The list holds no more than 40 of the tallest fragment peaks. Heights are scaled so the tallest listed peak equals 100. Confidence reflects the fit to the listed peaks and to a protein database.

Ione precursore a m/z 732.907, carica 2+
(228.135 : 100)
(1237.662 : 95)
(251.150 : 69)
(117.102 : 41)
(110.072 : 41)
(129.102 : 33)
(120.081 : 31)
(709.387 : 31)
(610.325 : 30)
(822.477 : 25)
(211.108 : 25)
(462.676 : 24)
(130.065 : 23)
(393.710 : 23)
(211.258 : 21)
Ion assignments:
| m/z | ion |
|---|---|
| 610.325 | y6 |
| 709.387 | y7 +V |
| 822.477 | y8 +I |
| 1237.662 | y12 |
| 228.135 | b2 +VQ |
| 129.102 | y1-18 |
| 211.108 | b2-17 |
| 120.081 | imm(F) |
Best hit: VQSSLQIVSGFATK [0.90]
Share of listed intensity explained: 60%
Cleavages seen: 4 of 13
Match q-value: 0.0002
Protein: C-type LECtin (hrg-11.2, Q19853)
Position in protein: 1358-1371
Organism: Caenorhabditis elegans
Neutral mass: 1463.799 Da
Order taken from the database: V1-Q2, S3-Q6, S9-K14

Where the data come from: Organism of origin: Caenorhabditis elegans. Young adult worms sonicated in PTS buffer; biotinylated proteins enriched on streptavidin agarose; reduced, alkylated, trypsin digested, detergent removed, C18 desalted. Sample details: material: whole animals, neuronal proteins labelled by TurboID; genotype: pan-neuronal pkc-1(A160E) gain of function; pan-neuronal TurboID; time: young adult; extract: streptavidin-enriched proteins, total peptides. Enzymatic digestion was performed using trypsin. Instrument: Q Exactive HF; fragmentation: HCD.